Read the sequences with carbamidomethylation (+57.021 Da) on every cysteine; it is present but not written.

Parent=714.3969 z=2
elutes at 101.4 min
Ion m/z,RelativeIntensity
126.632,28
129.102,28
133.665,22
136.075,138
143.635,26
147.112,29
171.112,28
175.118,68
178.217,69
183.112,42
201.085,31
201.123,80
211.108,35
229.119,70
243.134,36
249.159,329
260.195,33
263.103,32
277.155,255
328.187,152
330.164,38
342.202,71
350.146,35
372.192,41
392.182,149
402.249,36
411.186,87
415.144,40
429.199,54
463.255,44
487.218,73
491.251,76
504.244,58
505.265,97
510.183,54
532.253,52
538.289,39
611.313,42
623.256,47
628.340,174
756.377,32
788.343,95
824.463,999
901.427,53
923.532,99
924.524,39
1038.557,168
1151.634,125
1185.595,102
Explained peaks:
mz,ion
136.075,imm(Y)
175.118,y1
201.123,internal ID-28
229.119,internal ID
249.159,a2
277.155,b2
328.187,internal IDV
392.182,internal YID
402.249,y3
491.251,internal YIDV
505.265,b4
611.313,y5-17
628.340,y5
824.463,y7
923.532,y8
1038.557,y9
1151.634,y10
Ranked matches: {"IYIDVPVPEVQR": "99%"}
Elemental formula: C66H106N16O19 | Share of listed intensity explained: 67% | Cleavages seen: 7 of 11 | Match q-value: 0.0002 | Protein: NADH dehydrogenase [ubiquinone] 1 alpha subcomplex subunit 10, mitochondrial (NDUFA10, O95299) | Protein positions: 205-216 | Precursor neutral mass: 1426.779 Da | Order taken from the database: I1-Y2, P6-V7, P8-E9, V10-Q11

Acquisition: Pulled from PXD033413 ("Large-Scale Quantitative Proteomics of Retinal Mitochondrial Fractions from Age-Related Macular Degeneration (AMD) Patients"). The material is from Homo sapiens. The sample: material: retinal pigment epithelium, organelle-enriched fraction; clinical group: no AMD (Minnesota Grading System stage 1). Protein cleavage by trypsin. Data were collected on Orbitrap Fusion Lumos.